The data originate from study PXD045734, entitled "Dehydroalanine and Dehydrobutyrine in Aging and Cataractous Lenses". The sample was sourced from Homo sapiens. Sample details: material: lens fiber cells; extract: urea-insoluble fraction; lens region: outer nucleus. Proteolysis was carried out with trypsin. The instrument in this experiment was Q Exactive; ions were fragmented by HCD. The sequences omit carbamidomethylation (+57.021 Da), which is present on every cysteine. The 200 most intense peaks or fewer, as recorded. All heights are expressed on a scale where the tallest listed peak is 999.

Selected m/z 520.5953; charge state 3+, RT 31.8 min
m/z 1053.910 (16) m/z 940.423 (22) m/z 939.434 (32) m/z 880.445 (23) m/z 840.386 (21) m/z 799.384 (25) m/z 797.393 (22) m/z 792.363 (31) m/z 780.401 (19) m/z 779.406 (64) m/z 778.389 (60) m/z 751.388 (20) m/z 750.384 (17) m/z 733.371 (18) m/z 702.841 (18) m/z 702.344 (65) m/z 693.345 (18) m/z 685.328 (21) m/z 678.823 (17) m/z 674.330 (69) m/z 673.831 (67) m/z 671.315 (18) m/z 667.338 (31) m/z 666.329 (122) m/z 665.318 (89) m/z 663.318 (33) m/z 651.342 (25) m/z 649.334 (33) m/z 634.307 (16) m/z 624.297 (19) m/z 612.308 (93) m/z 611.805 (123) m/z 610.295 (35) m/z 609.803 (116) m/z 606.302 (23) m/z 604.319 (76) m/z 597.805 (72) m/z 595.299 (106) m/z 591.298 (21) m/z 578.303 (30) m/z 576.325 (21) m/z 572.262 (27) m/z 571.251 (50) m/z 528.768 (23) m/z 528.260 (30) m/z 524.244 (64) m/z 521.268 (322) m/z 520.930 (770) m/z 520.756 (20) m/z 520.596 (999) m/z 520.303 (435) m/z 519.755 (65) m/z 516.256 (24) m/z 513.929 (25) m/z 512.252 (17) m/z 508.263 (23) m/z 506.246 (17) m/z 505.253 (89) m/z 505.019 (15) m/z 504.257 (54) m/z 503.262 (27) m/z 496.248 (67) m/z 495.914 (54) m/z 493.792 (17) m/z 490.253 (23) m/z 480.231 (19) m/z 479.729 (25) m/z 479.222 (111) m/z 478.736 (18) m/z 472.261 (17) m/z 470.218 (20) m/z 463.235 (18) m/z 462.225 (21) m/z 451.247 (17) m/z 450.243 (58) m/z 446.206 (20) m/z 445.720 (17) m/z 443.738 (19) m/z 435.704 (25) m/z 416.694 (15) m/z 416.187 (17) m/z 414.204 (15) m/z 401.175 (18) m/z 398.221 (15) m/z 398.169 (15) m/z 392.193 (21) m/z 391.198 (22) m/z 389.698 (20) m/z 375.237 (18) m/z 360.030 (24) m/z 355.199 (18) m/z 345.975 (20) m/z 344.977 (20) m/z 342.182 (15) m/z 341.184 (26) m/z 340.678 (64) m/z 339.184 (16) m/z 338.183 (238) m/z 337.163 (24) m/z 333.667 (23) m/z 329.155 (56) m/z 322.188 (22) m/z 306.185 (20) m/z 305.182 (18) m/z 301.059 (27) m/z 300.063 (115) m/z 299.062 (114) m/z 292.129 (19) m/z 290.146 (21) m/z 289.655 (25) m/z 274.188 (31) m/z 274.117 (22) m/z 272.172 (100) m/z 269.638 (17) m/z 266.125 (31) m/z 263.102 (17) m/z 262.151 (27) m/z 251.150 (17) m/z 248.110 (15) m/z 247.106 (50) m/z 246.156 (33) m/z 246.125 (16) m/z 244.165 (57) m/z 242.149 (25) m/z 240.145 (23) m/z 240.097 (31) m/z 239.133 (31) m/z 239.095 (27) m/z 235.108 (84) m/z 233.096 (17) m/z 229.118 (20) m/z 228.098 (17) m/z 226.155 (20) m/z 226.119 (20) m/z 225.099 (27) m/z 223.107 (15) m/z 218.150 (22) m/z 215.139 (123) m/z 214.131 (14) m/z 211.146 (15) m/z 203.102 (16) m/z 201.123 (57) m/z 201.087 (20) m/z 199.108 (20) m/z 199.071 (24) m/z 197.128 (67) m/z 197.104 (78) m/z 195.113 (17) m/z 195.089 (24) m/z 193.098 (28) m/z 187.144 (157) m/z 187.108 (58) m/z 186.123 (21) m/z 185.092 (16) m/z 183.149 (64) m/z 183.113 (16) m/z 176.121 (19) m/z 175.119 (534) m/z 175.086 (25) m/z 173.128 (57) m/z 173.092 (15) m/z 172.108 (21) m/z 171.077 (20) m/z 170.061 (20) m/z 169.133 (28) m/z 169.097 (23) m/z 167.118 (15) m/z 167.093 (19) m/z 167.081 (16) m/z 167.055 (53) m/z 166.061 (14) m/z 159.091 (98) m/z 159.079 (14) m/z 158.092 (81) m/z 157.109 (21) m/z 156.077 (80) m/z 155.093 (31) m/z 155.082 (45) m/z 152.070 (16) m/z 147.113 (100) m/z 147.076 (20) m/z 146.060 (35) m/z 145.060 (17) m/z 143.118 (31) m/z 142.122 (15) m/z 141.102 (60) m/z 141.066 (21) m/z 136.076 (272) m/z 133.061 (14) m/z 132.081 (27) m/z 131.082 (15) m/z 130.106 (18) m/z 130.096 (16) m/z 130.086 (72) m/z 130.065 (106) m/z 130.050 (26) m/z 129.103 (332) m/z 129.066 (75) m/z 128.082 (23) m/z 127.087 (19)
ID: GRQYVFERGEYR
Certainty: almost certain, 99%
Chemical formula: C69H102N22O20
Monoisotopic mass: 1558.7641 Da
Mass error: -0.0 ppm
Explained intensity: 42%
Cleavages seen: 9 of 11
From protein: Beta-crystallin B3 (CRYBB3, P26998)
Protein positions: 168-179
Annotated peaks: 136.08 = immonium Y, 157.11 = y1-H2O, 158.09 = y1-NH3, 175.12 = y1, 176.12 = y1 M+1, 197.10 = b2-NH3, 214.13 = b2, 338.18 = y2, 339.18 = y2 M+1, 340.68 = y5^2, 391.20 = QYV internal, 470.22 = y7-NH3^2, 478.74 = y7^2, 505.25 = b4, 506.25 = y4-H2O, 520.60 = prec^3, 520.93 = prec^3 M+1, 521.27 = prec^3 M+2, 524.24 = y4, 528.26 = y8^2, 576.33 = a5, 604.32 = b5, 609.80 = y9^2, 611.81 = b10^2, 612.31 = b10^2 M+1, 663.32 = y5-NH3, 665.32 = y10-NH3^2, 673.83 = y10^2, 674.33 = y10^2 M+1, 693.35 = b11^2, 733.37 = b6-H2O, 751.39 = b6, 792.36 = y6-NH3, 880.45 = b7, 939.43 = y7-NH3